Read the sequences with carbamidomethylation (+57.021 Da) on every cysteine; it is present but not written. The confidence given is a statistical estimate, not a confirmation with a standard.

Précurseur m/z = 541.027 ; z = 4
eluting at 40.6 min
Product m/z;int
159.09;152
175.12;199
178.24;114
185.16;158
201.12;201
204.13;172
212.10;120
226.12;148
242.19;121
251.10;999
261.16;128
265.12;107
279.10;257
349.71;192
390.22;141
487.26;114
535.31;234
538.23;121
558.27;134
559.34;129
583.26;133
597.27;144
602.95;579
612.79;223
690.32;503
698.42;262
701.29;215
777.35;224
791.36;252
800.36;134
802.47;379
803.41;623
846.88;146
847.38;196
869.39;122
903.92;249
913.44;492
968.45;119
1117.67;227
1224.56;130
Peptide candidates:
1) IKLPQGYHPNHVEEEWGK (prob. 90%)
Mods: none
Bonds covered: 7 of 17
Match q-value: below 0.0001
Annotation: imm W 159.09 | y2 204.13 | b2 242.19 | y3 390.22 | int(PQGYH) 583.26 | y15^3 602.95 | y10^2 612.79 | y6 777.35 | y13^2 791.36 | y14-17^2 846.88 | y14-17^2 iso1 847.38 | y15^2 903.92 | y10 1224.56

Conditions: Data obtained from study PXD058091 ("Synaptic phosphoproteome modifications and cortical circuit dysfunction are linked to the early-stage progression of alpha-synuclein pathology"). The sample was prepared from Mus musculus. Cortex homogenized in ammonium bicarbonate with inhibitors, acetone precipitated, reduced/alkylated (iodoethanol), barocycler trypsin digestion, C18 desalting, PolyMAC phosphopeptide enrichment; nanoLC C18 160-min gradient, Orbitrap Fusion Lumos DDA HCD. Conditions of this sample: strain: C57; material: sensorimotor cortex homogenate; treatment: alpha-synuclein preformed fibrils; time: 3 months post-injection; extract: phosphopeptide enrichment (PolyMAC). Protease for the digest: trypsin. Acquisition details: instrument Orbitrap Fusion Lumos, fragmentation HCD.